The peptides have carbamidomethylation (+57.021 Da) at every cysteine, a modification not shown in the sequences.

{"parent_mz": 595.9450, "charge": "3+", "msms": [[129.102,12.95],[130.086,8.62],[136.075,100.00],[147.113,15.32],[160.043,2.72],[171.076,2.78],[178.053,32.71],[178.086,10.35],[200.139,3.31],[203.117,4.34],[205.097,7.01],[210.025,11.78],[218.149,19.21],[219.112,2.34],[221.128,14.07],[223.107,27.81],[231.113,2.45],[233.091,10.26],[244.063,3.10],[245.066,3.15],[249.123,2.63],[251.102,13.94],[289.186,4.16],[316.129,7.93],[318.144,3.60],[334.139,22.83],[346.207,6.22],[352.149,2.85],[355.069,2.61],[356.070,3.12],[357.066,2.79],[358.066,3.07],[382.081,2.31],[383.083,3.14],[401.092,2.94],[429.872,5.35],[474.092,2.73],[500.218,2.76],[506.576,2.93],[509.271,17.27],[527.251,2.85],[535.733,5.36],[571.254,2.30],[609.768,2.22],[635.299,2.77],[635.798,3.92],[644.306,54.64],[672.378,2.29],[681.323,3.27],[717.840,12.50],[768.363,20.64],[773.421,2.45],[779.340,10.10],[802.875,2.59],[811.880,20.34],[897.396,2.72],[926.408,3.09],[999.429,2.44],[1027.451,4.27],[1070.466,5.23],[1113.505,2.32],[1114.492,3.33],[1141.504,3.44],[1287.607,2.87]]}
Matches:
1) YSTFPHRSEGDYGAAK (0.99)
Modified residues: none | Elemental formula: C79H112N22O26 | Calculated monoisotopic mass: 1784.8118 Da | Mass error: +0.8 ppm | Backbone bonds with an ion: 12 of 15 | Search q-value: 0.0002 | Neutral mass: 1784.813 Da | Order not shown by the fragments: P5-H6, S8-E9, G10-D11
Marked peaks: {"129.10": "y1-H2O", "130.09": "y1-NH3", "136.08": "imm(Y)", "147.11": "y1", "200.14": "y2-H2O", "218.15": "y2", "221.13": "TF-CO internal", "223.11": "a2", "231.11": "TF-H2O internal", "233.09": "b2-H2O", "249.12": "TF internal", "251.10": "b2", "289.19": "y3", "334.14": "b3-H2O", "346.21": "y4", "352.15": "b3", "509.27": "y5", "527.25": "y10²⁺", "635.30": "y12-H2O²⁺", "635.80": "y12-NH3²⁺", "644.31": "y12²⁺", "681.32": "y7", "717.84": "y13²⁺", "768.36": "y14²⁺", "802.88": "y15-H2O²⁺", "811.88": "y15²⁺", "897.40": "y9", "1287.61": "y12"}

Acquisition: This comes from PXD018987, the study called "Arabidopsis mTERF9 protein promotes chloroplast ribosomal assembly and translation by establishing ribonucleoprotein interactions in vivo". Biological source: Arabidopsis thaliana. The protease used was trypsin. Recorded on Q Exactive.